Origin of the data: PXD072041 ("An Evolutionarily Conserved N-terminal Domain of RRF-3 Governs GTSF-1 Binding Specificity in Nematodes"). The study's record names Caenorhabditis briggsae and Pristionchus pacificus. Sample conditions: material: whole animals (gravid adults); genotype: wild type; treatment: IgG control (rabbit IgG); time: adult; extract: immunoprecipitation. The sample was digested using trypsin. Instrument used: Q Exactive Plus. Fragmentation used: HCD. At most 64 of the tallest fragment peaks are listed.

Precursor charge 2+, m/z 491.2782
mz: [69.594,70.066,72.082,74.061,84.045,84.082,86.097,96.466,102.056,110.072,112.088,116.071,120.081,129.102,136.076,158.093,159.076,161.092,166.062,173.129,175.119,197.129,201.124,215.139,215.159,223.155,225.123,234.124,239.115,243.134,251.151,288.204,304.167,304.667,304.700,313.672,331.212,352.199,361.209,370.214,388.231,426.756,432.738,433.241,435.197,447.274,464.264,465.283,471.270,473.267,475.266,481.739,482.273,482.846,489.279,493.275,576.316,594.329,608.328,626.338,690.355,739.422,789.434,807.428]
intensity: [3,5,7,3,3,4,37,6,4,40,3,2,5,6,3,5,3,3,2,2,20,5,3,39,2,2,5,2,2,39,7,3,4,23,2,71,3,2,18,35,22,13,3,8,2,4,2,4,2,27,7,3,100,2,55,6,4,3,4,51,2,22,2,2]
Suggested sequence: ELLHTGGVR
Estimated probability: 0.99
Alternative assignments: nothing close
PTMs: none; Elemental formula: C42H72N14O13; Calculated monoisotopic mass: 980.5403 Da; Mass error: +1.5 ppm; Cleavages seen: 7 of 8; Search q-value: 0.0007; Protein's organism: Pristionchus pacificus; Measured neutral mass: 980.542 Da; Order not fixed by the main ion series: G7-V8
Matched peaks: 72.082 is V immonium, 74.061 is T immonium, 84.045 is E-H2O immonium, 86.097 is L/I immonium, 102.056 is a1, 110.072 is H immonium, 112.088 is R-NH3 immonium, 158.093 is y1-NH3, 159.076 is TG internal, 175.119 is y1, 215.139 is a2, 223.155 is LH-CO internal, 225.123 is b2-H2O, 239.115 is HT internal, 243.134 is b2, 251.151 is LH internal, 304.667 is y6-H2O++, 313.672 is y6++, 331.212 is y3, 352.199 is LHT internal, 361.209 is y7-H2O++, 370.214 is y7++, 388.231 is y4, 426.756 is y8++, 465.283 is a4, 471.270 is y5-H2O, 475.266 is b4-H2O, 482.273 is prec-H2O++, 489.279 is y5, 493.275 is b4, 576.316 is b5-H2O, 594.329 is b5, 608.328 is y6-H2O, 626.338 is y6, 690.355 is b7-H2O, 739.422 is y7